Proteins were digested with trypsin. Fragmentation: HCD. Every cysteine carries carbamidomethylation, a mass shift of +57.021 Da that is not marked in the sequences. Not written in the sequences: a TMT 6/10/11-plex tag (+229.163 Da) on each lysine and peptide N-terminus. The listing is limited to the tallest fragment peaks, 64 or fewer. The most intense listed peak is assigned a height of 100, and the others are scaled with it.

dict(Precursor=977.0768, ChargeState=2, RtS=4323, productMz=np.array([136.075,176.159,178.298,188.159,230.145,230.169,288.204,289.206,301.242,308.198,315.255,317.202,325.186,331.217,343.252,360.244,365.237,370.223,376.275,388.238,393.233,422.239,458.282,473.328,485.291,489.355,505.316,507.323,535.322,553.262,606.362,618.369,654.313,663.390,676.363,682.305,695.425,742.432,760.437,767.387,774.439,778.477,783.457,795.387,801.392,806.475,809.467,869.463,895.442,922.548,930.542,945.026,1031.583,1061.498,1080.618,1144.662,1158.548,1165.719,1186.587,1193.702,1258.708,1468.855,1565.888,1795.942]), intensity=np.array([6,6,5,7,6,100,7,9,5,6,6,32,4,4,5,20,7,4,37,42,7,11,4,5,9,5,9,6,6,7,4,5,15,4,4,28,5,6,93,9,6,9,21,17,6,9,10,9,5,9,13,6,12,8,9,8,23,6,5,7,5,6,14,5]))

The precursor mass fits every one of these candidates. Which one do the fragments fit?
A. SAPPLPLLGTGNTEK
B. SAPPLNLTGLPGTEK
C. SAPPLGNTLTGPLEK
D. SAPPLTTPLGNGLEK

(B)
Matching the b and y ions to the spectrum gives 11 for A, 20 for B, 11 for C and 10 for D.

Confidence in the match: confident
Identified fragments:
| m/z | ion |
|---|---|
| 230.169 | whole tag |
| 289.206 | a1 |
| 308.198 | int(PPL) |
| 317.202 | b1 |
| 325.186 | int(PLN) |
| 360.244 | a2 |
| 370.223 | b2-H2O |
| 376.275 | y1 |
| 388.238 | b2 |
| 422.239 | int(PPLN) |
| 485.291 | b3 |
| 505.316 | y2 |
| 535.322 | int(PPLNL) |
| 606.362 | y3 |
| 663.390 | y4 |
| 695.425 | b5 |
| 742.432 | y5-H2O |
| 760.437 | y5 |
| 774.439 | y13-H2O++ |
| 783.457 | y13++ |
| 809.467 | b6 |
| 922.548 | b7 |
| 930.542 | y7 |
| 1031.583 | y8 |
| 1080.618 | b9 |
| 1144.662 | y9 |
| 1193.702 | b10 |
| 1258.708 | y10 |
| 1468.855 | y12 |
| 1565.888 | y13 |